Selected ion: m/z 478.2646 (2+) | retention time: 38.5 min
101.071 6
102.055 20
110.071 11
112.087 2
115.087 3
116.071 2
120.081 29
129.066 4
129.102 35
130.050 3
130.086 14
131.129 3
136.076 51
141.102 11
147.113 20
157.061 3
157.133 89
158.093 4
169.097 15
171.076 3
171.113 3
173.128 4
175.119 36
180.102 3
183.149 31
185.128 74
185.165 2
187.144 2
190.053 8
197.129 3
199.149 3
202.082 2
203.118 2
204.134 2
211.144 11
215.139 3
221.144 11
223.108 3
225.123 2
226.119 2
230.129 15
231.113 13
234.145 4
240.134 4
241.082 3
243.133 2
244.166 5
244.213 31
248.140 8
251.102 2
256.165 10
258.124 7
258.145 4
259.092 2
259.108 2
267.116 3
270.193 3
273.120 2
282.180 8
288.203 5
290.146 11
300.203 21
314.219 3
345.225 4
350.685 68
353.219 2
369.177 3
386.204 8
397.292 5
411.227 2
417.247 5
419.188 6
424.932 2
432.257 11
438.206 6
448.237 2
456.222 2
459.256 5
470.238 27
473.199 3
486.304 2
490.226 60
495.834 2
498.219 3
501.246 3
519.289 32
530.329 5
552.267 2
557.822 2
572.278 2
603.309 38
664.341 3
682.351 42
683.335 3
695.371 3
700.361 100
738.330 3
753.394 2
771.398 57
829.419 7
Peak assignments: {"Imm-E": 102.055, "Imm-R-NH3": 112.087, "internal AP-CO": 141.102, "a2": 157.133, "y1-NH3": 158.093, "internal AP": 169.097, "y1": 175.119, "internal PI-CO": 183.149, "b2": 185.128, "internal PI": 211.144, "b3": 256.165, "y2-NH3": 273.120, "internal IAP": 282.180, "y2": 290.146, "y6^2": 350.685, "b4": 353.219, "y7^2": 386.204, "internal PIAE": 411.227, "y3": 419.188, "y4-NH3": 473.199, "y4": 490.226, "y5": 603.309, "y6-H2O": 682.351, "y6-NH3": 683.335, "y6": 700.361, "y7-H2O": 753.394, "y7": 771.398}
Sequence: AIAPIAEDR (99%)
Mods: none
Formula: C41H70N12O14
Theoretical neutral mass: 954.5134 Da
Error: +1.3 ppm
Share of listed intensity explained: 58%
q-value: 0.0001
Species: Entamoeba histolytica
Precursor neutral mass: 954.515 Da
Probable second peptide in the scan: QFYSSAVR, 2+, precursor 479.24. Ions: y3 345.225, y4 432.257, y5 519.289, y7 829.419

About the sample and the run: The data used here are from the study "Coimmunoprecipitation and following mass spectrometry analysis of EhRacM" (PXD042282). Sampled organism(s): Entamoeba histolytica HM-1:IMSS. Sample details: strain: HM-1:IMSS; material: trophozoites; genotype: empty vector (pEhEx-HA mock); treatment: DSP crosslinking; medium: BIS medium; extract: anti-HA co-immunoprecipitation eluate. Cleavage enzyme: trypsin. Instrument for these spectra: Orbitrap Fusion Lumos.